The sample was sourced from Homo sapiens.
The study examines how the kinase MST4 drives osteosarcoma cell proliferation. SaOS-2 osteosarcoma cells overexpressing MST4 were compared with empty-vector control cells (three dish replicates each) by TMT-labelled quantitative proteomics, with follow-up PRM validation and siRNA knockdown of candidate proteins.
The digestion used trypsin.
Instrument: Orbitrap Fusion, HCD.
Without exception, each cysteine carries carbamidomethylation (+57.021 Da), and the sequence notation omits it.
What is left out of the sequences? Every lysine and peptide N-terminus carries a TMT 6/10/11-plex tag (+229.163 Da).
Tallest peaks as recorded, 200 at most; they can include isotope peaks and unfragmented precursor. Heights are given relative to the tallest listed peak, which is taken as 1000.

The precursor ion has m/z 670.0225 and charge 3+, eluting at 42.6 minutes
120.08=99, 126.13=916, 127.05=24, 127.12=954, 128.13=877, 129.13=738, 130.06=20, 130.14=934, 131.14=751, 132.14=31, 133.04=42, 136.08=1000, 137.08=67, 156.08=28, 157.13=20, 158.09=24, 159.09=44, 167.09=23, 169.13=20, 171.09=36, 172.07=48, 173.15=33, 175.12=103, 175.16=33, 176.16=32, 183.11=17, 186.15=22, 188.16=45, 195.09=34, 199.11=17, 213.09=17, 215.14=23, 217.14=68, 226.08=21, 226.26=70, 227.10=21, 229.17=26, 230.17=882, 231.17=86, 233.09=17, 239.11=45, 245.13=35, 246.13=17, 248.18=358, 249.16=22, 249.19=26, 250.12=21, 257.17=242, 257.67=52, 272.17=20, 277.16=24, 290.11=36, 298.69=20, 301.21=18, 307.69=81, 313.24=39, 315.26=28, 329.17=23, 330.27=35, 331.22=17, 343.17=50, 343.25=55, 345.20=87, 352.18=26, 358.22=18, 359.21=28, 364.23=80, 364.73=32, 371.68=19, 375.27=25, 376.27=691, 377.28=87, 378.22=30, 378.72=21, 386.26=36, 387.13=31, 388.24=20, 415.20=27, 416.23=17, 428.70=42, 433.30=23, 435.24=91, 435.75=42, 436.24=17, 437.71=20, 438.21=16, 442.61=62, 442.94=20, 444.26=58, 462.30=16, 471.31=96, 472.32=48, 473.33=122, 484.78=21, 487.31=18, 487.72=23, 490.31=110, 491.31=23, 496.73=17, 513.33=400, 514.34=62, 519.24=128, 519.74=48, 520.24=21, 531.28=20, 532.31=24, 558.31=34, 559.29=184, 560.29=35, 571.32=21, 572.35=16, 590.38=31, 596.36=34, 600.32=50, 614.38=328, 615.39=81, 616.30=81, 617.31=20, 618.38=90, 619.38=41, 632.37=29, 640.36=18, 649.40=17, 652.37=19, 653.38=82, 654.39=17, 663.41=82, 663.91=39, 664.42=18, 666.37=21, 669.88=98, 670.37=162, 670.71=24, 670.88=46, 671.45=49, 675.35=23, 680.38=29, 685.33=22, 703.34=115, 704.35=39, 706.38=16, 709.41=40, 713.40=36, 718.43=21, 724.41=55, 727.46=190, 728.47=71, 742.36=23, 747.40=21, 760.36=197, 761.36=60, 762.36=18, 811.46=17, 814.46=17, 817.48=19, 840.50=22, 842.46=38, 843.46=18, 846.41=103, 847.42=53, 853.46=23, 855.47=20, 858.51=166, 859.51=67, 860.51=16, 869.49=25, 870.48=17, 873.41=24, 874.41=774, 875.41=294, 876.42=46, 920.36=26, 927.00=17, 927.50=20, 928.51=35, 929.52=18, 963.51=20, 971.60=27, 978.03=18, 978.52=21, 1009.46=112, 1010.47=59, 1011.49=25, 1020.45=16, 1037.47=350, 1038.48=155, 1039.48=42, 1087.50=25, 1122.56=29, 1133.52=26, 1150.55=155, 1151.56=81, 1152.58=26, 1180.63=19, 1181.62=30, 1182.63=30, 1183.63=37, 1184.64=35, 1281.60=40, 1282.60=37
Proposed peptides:
1. DVDGSGNYLMLTHK [very high, 99%]
Modified residues: only the fixed ones; Formula: C82[13C]8H144N20[15N]2O27S; Precursor mass error: -2.2 ppm; Explained intensity: 71%; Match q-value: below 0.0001; Measured neutral mass: 2007.046 Da; Order taken from the database: G4-S5
Peaks accounted for: 136.08 = immonium Y, 127.12 = tag reporter, 130.14 = tag reporter, 126.13 = tag reporter, 230.17 = intact tag, 128.13 = tag reporter, 874.41 = b7, 131.14 = tag reporter, 129.13 = tag reporter, 376.27 = y1, 513.33 = y2, 1037.47 = b8, 614.38 = y3, 875.41 = b7 M+1, 257.17 = y2 2+, 760.36 = b6, 727.46 = y4, 559.29 = b3, 858.51 = y5, 1150.55 = b9, 1038.48 = b8 M+1, 703.34 = b5, 846.41 = a7, 377.28 = y1 M+1, 345.20 = b1, 231.17 = intact tag M+1, 1151.56 = b9 M+1, 307.69 = y3 2+, 615.39 = y3 M+1, 217.14 = internal LM-CO, 859.51 = y5 M+1, 137.08 = immonium Y M+1, 514.34 = y2 M+1, 761.36 = b6 M+1, 444.26 = b2, 847.42 = a7 M+1, 257.67 = y2 2+ M+1, 172.07 = internal GN, 876.42 = b7 M+2, 239.11 = internal TH, 1039.48 = b8 M+2, 1281.60 = b10, 704.35 = b5 M+1, 1282.60 = b10 M+1, 560.29 = b3 M+1, 245.13 = internal LM, 596.36 = y3-H2O, 132.14 = tag reporter M+1, 1122.56 = a9, 1133.52 = b9-NH3, 675.35 = a5, 742.36 = b6-H2O, 215.14 = internal LT, 840.50 = y5-H2O, 685.33 = b5-H2O, 298.69 = y3-H2O 2+, 762.36 = b6 M+2, 860.51 = y5 M+2, 1020.45 = b8-NH3